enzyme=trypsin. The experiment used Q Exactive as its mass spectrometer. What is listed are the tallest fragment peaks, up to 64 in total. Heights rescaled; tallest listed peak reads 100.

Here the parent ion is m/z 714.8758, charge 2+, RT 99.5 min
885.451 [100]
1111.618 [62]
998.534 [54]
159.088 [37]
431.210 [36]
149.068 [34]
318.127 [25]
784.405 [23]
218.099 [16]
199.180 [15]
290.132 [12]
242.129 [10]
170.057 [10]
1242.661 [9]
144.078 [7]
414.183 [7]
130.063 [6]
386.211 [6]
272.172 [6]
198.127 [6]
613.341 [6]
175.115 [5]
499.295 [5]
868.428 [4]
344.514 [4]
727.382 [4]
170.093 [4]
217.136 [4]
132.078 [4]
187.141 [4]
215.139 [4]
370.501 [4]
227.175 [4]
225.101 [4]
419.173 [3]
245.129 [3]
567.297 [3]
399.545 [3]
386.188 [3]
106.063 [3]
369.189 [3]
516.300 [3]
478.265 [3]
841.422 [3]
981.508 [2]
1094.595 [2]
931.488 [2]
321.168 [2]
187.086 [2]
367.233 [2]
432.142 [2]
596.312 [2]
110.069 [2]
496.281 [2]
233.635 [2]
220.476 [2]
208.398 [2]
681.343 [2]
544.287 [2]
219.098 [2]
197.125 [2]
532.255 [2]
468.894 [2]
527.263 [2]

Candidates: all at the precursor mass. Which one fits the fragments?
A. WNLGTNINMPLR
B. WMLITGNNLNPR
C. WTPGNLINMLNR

Answer B: WMLITGNNLNPR. b and y ions that find a matching peak: 2 for A, 13 for B and 1 for C.

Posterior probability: 0.99
Labelled peaks: 199.18 (int. LI-CO) | 215.14 (int. IT) | 217.14 (int. ML-CO) | 227.18 (int. LI) | 245.13 (int. ML) | 272.17 (y2) | 290.13 (a2) | 318.13 (b2) | 369.19 (y3-NH3) | 386.21 (y3) | 431.21 (b3) | 499.30 (y4) | 516.30 (a4) | 544.29 (b4) | 596.31 (y5-NH3) | 613.34 (y5) | 727.38 (y6) | 784.41 (y7) | 868.43 (y8-NH3) | 885.45 (y8) | 981.51 (y9-NH3) | 998.53 (y9) | 1094.60 (y10-NH3) | 1111.62 (y10) | 1242.66 (y11)